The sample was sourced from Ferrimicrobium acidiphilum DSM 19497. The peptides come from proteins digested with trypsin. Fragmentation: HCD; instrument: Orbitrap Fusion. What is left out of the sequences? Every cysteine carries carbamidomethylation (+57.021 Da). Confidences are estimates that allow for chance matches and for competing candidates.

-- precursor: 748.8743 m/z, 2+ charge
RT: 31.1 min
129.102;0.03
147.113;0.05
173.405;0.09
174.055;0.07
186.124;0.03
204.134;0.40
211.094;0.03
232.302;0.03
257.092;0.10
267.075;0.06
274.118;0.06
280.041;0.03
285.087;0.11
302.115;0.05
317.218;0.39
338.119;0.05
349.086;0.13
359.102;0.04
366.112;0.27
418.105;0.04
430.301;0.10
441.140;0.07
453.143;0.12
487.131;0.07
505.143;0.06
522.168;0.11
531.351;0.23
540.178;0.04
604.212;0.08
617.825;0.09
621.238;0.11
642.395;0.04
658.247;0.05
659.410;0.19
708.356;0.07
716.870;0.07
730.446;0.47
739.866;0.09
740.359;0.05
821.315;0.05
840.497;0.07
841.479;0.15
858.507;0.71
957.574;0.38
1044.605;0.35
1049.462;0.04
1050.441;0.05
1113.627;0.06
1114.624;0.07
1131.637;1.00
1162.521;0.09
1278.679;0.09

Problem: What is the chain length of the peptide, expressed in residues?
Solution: Residues: 13.

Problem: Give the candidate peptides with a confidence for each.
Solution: {"W[Dioxidation]M[Oxidation]SSVQAQTILGK": 0.90}

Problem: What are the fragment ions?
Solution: 129.102 -> y1-H2O | 147.113 -> y1 | 186.124 -> y2-H2O | 204.134 -> y2 | 302.115 -> b2-CH4SO | 317.218 -> y3 | 338.119 -> a2 | 366.112 -> b2 | 430.301 -> y4 | 453.143 -> b3 | 522.168 -> b4-H2O | 531.351 -> y5 | 540.178 -> b4 | 621.238 -> b5-H2O | 659.410 -> y6 | 716.870 -> precursor-CH4SO^2 | 730.446 -> y7 | 739.866 -> precursor-H2O^2 | 740.359 -> precursor-NH3^2 | 821.315 -> b7-NH3 | 840.497 -> y8-H2O | 841.479 -> y8-NH3 | 858.507 -> y8 | 957.574 -> y9 | 1044.605 -> y10 | 1113.627 -> y11-H2O | 1114.624 -> y11-H2O 13C | 1131.637 -> y11 | 1162.521 -> b10-H2O | 1278.679 -> y12

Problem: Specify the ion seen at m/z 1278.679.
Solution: It is y12 at m/z 1278.679: the last 12 residues (MSSVQAQTILGK), charge 1+.

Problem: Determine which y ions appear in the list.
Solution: y1, y2, y3, y4, y5, y6, y7, y8, y9, y10, y11 and y12.

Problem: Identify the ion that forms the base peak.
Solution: m/z 1131.637 represents y11, namely the last 11 residues (SSVQAQTILGK), charge 1+.

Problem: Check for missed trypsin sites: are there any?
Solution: Zero missed sites.